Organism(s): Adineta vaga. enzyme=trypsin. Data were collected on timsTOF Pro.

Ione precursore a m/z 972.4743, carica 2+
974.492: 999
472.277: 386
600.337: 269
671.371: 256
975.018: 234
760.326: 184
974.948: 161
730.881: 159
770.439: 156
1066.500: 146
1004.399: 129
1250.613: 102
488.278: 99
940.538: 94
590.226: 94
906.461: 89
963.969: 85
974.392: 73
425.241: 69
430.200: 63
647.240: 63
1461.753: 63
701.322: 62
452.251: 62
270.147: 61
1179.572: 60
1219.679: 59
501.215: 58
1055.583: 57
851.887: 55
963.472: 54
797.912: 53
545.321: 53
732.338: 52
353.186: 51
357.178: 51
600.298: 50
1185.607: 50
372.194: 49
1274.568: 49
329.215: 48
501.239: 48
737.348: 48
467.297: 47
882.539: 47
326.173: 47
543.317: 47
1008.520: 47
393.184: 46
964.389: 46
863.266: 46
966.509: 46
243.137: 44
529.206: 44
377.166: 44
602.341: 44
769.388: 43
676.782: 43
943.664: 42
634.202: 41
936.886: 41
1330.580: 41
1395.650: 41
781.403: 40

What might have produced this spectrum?
GKDEC(+57.02)GIEDGIVAGAPKLN(+0.98)
Confidence in the match: probable

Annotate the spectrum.
  430.200 b_4+
  472.277 y_4+
  543.317 y_5+
  590.226 b_5+
  600.337 y_6+
  647.240 b_6+
  671.371 y_7+
  701.322 b_14++
  732.338 a_7+
  760.326 b_7+
  770.439 y_8+
  940.538 y_10+
  963.472 prec-H2O++
  963.969 prec-NH3++
  1004.399 b_9+
  1055.583 y_11+

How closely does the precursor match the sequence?
A theoretical m/z of 972.4726 puts the error at +1.8 ppm.